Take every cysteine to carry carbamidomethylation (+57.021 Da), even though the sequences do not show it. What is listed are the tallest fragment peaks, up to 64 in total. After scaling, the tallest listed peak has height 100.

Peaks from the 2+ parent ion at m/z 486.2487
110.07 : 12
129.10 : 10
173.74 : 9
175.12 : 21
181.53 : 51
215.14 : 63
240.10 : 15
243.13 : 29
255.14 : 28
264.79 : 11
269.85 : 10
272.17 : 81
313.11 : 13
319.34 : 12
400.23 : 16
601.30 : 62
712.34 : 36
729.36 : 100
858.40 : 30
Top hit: LEQNSQPR (confident, 99%)
Theoretical neutral mass: 970.4832 Da | Matched intensity: 76% | Cleavages seen: 6 of 7 | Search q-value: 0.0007 | From protein: C-C motif chemokine 9 (Ccl9, P51670) | Protein's organism: Mus musculus | Measured neutral mass: 970.483 Da
Peak assignments:
y1	175.12
a2	215.14
b2	243.13
y2-NH3	255.14
y2	272.17
y3	400.23
y5	601.30
y6-NH3	712.34
y6	729.36
y7	858.40

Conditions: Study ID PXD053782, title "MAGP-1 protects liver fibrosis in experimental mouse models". The sample analysed here came from Mus musculus. The sample: material: liver extracellular matrix scaffold; genotype: wild type (Mfap2+/+ littermate); treatment: carbon tetrachloride (CCl4) injection; time: 8 weeks of CCl4; extract: decellularized insoluble matrix, in-solution digest. Enzymatic digestion was performed using trypsin. Setup: LTQ Orbitrap Elite, HCD.